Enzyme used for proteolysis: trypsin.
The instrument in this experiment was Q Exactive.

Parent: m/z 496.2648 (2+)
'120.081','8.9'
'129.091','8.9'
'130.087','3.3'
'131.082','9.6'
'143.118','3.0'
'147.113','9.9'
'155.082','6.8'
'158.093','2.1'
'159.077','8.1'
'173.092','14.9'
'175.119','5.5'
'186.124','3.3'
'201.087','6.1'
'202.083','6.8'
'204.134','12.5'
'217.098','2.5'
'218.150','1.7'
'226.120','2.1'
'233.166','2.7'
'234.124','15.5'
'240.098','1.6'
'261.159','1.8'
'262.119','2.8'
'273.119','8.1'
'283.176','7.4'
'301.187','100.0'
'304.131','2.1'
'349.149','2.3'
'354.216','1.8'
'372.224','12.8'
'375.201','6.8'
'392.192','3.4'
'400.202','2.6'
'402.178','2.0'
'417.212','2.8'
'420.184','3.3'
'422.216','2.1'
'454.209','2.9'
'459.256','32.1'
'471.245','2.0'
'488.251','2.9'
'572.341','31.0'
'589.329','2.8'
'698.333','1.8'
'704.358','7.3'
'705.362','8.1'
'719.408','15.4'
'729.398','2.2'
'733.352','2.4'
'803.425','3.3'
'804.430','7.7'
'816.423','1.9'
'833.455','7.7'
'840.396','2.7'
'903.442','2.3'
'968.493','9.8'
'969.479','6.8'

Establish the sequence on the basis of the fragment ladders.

For the precursor at m/z 496.2648 in charge state 2+, the neutral mass is 990.515 Da.

y series | from C-terminus | start H2O + H+ (19.018):
y1 147.113: +128.095 = K
y2 204.134: +57.021 = G
y3 301.187: +97.053 = P
y4 372.224: +71.037 = A
y5 459.256: +87.032 = S
y6 572.341: +113.085 = L/I
y7 719.408: +147.067 = F
y8 833.455: +114.047 = N
From the last y ion up to MH+: 158.07 = possibly A + S, or G + T

In the b series, reading runs from the N-terminus and begins at a proton (1.007):
b2 159.077: +158.070 = possibly A + S, or G + T
b3 273.119: +114.042 = N
b4 420.184: +147.065 = F

Reading, N- to C-terminus: [158.070 Da]NFLSAPGK (unresolved stretches are given as masses). L is written for L/I.

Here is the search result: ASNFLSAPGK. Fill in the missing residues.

158.070 Da is AS, whose residues add up to 158.069.
The whole peptide comes to 990.513 Da, against 990.515 measured.

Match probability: 99%
Matched peaks: immonium F 120.081 | y1-NH3 130.087 | a2 131.082 | y1 147.113 | internal PG 155.082 | b2 159.077 | y2-H2O 186.124 | internal SN 202.083 | y2 204.134 | internal APG 226.120 | internal FL-CO 233.166 | internal NF-CO 234.124 | internal FL 261.159 | internal NF 262.119 | b3 273.119 | y3-H2O 283.176 | y3 301.187 | internal SNF 349.149 | y4-H2O 354.216 | y4 372.224 | a4 392.192 | b4-H2O 402.178 | b4 420.184 | y5 459.256 | y6 572.341 | y7 719.408 | y8-NH3 816.423 | y8 833.455
Probably co-isolated: AELDDHVDTIAER/3 at m/z 495.24, with y1 175.119 | b2 201.087 | y3 375.201 | y5 589.329 | y6 704.358 | y7 803.425